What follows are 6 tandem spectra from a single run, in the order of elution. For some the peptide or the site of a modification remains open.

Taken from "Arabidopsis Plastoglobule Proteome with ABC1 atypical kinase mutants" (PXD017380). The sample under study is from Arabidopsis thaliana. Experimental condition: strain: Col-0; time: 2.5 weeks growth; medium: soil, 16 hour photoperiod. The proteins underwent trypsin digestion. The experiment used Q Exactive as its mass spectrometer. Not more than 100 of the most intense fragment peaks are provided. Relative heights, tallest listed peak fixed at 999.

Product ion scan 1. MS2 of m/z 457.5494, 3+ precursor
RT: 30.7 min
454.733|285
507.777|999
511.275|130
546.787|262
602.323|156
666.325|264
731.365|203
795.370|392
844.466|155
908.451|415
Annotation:
666.325	y6
795.370	y7 +E
908.451	y8 +L
454.733	y8^2+
Rank 1: EDFALEDGATFR (low)
Observed mass: 1369.626 Da

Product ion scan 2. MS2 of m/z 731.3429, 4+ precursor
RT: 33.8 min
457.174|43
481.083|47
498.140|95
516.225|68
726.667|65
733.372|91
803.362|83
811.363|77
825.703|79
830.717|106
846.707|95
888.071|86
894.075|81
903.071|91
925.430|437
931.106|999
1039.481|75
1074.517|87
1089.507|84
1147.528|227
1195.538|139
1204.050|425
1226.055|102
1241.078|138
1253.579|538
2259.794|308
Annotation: no assignments
Rank 1: no confident match
Observed mass: 2921.342 Da

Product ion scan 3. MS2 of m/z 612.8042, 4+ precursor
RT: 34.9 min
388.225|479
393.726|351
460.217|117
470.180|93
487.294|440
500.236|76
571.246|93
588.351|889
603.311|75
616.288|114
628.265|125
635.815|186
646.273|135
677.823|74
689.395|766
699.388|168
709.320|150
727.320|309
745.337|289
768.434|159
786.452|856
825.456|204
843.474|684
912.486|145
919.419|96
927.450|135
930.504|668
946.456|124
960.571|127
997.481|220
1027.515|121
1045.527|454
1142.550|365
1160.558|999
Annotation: no assignments
Rank 1: no confident match
Observed mass: 2447.188 Da
Seems to contain ions of: GTSDVEGVVTLTQDDSGPTTVNVR (4+, m/z 612.55): y5 588.351, y6 689.395, b8 745.337, y7 786.452, y8 843.474, y9 930.504, y10 1045.527, y11 1160.558

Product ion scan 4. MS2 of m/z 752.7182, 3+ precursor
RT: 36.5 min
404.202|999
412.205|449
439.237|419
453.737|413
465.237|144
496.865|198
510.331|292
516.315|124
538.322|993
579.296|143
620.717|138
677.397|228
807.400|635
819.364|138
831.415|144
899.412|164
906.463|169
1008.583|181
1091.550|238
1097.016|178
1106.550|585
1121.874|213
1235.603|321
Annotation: no assignments
Rank 1: unidentified
Observed mass: 2255.133 Da

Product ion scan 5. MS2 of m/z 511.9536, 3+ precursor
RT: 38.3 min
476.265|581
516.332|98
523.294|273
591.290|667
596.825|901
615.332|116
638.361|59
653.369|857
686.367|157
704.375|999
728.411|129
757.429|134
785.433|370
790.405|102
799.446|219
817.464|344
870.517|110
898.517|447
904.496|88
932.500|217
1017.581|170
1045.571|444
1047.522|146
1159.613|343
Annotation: no assignments
Rank 1: none found
Observed mass: 1532.839 Da

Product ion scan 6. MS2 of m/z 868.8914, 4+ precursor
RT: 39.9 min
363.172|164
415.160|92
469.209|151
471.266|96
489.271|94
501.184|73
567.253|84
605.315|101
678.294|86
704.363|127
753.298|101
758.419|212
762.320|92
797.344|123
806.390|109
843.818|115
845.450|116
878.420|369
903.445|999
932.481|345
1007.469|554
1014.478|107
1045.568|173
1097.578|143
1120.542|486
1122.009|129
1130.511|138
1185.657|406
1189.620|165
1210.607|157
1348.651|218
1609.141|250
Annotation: no assignments
Rank 1: no reliable match
Observed mass: 3471.536 Da